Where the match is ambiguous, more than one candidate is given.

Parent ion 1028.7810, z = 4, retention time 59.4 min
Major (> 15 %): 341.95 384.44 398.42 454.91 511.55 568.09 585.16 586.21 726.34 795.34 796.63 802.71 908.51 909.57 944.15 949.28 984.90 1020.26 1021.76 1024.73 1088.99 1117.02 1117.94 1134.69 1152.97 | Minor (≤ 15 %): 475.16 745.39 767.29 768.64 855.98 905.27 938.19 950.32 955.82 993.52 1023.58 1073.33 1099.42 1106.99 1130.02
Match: ARGDANPILLIDEDDVTAGHAASVGRVDPIQLYYLMSR (prob. 90%)
PTMs: none | Monoisotopic mass: 4111.0797 Da | Precursor mass error: +3.7 ppm | Intensity explained: 74% | Bond coverage: 14 of 37 | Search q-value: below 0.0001 | Residues whose order the peaks leave open: A1-N6, D12-V16, A21-S23, G25-D28, P29-R38
Fragment annotation:
- 341.95: b7^2+
- 398.42: b8^2+
- 454.91: b9^2+
- 511.55: b10^2+
- 568.09: b11^2+
- 585.16: b6
- 586.21: b6 M+1
- 726.34: y19^3+
- 745.39: y20^3+
- 768.64: b23^3+
- 795.34: b8
- 802.71: y22^3+
- 855.98: y14^2+
- 908.51: b9
- 909.57: b9 M+1
- 944.15: b28^3+
- 949.28: y16^2+ or y26-H2O^3+
- 993.52: a10 or y27^3+
- 1020.26: y18^2+
- 1021.76: b10
- 1073.33: b21^2+ or y8
- 1088.99: y19^2+
- 1117.02: y20^2+
- 1134.69: b11
- 1152.97: y21^2+

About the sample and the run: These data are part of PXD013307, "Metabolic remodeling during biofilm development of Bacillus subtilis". In terms of species, the sample is from Bacillus subtilis subsp. subtilis NCIB 3610 = ATCC 6051 = DSM 10. Recorded for this sample: strain: NCIB 3610; material: pellicle biofilm cells; time: 32 h. Protease for the digest: trypsin. The fragments were produced by HCD. Fragment masses are of low resolution, good to about 0.5 m/z.